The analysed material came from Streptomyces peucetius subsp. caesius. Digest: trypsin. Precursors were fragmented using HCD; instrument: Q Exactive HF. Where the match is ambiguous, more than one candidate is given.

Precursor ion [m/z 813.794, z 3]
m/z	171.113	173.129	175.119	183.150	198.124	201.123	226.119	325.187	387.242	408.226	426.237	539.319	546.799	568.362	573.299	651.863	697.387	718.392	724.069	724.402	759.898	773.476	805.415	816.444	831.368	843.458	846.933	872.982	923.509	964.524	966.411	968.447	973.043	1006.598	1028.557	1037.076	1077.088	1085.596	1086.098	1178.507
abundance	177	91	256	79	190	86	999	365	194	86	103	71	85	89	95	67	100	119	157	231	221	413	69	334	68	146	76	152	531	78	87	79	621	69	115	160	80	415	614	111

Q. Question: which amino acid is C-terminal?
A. Arginine, i.e. R.

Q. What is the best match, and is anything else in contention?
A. LGVPQVTLLSEVSVEDGTVKGRR
Reliability: 99%
Other contenders: none

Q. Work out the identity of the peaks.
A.
* 171.113 = b_2
* 173.129 = int. VT-CO
* 175.119 = y_1
* 198.124 = int. PQ-CO
* 201.123 = int. VT
* 226.119 = int. PQ
* 325.187 = int. VPQ
* 387.242 = y_7++
* 426.237 = int. PQVT
* 539.319 = int. PQVTL
* 651.863 = y_12++
* 724.069 = y_20+++
* 724.402 = y_20+++ iso1
* 759.898 = y_14++
* 773.476 = y_7
* 816.444 = y_15++
* 872.982 = y_16++
* 923.509 = y_17++
* 964.524 = y_18-NH3++
* 973.043 = y_18++
* 1028.557 = y_19-NH3++
* 1037.076 = y_19++
* 1077.088 = y_20-NH3++
* 1085.596 = y_20++
* 1086.098 = y_20++ iso1